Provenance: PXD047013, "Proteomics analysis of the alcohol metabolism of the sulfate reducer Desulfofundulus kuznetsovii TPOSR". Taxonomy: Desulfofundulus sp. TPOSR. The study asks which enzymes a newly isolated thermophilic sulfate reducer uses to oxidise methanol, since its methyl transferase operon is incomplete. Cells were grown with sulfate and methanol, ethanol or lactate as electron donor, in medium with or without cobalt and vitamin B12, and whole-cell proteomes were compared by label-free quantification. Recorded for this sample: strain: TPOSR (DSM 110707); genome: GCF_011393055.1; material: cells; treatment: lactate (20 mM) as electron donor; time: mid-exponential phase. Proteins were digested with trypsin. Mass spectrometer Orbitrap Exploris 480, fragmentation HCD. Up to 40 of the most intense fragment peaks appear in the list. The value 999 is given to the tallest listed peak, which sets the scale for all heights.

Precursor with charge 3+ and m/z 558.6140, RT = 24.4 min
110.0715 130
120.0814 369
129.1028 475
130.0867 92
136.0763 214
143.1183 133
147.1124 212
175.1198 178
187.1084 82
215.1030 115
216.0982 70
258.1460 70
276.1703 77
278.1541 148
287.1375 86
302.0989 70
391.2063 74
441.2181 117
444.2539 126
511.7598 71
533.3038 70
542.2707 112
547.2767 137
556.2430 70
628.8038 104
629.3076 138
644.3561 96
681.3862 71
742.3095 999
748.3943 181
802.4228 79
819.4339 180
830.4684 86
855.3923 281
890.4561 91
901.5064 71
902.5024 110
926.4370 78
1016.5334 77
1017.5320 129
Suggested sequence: FKSVATNALGEDYMK
How sure: almost certain
Other possibilities: none found
Elemental formula: C74H116N18O24S
Calculated mass: 1672.8131 Da
Error: +4.2 ppm
Bonds covered: 9 of 14
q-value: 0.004
Neutral mass: 1672.820 Da
Fragment assignments: 120.08: Imm-F; 129.10: y1-H2O; 130.09: y1-NH3; 136.08: Imm-Y; 147.11: y1; 187.11: SV internal; 216.10: TN internal; 258.15: SVA internal; 276.17: b2; 278.15: y2; 302.10: GED internal; 441.22: y3; 444.25: b4-H2O; 533.30: b5; 556.24: y4; 742.31: y6; 748.39: b7; 802.42: b8-NH3; 819.43: b8; 855.39: y7; 926.44: y8